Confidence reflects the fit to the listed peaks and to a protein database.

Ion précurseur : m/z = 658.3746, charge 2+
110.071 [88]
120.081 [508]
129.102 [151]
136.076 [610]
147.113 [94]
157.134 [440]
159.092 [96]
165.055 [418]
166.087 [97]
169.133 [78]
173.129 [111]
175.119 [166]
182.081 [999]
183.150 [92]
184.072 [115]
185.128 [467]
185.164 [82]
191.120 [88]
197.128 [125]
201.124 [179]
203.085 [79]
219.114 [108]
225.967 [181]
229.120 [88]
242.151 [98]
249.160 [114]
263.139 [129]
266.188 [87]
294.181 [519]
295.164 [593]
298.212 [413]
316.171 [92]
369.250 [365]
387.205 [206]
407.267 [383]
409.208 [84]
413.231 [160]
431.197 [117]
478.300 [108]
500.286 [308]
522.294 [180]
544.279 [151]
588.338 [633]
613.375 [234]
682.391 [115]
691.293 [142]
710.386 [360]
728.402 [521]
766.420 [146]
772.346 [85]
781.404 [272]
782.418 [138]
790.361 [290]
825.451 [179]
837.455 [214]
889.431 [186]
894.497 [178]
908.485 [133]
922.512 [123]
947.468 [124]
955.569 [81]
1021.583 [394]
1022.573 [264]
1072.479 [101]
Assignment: AILAMLDPPVIY (very likely)
Molecular formula: C63H102N12O16S | Precursor error: +6.8 ppm | Share of listed intensity explained: 58% | Bonds covered: 10 of 11 | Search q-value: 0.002 | Measured neutral mass: 1314.735 Da | Specificity: one end was not made by the enzyme | Order not shown by the fragments: A1-I2
Matched peaks: 182.081: y1; 588.338: y5; 136.076: Y immonium; 295.164: y2; 728.402: b7; 294.181: int. PPV; 185.128: b2; 157.134: a2; 298.212: b3; 1021.583: b10; 407.267: int. PPVI; 369.250: b4; 710.386: b7-18; 500.286: b5; 613.375: b6; 201.124: int. LD-28; 825.451: b8; 197.128: int. PV; 922.512: b9; 431.197: int. AMLD; 316.171: int. LAM; 229.120: int. LD; 409.208: int. DPPV; 203.085: int. AM; 169.133: int. PV-28

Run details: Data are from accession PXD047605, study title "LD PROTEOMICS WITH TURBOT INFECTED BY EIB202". The sample material stems from Scophthalmus maximus. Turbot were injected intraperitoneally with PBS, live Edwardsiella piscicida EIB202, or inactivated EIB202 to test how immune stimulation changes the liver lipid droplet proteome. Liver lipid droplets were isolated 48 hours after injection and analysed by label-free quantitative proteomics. Conditions of this sample: material: liver lipid droplets; time: 48 hours post-injection; treatment: PBS injection (control). Digestion was done with trypsin. Instrument and fragmentation method: Q Exactive HF, HCD.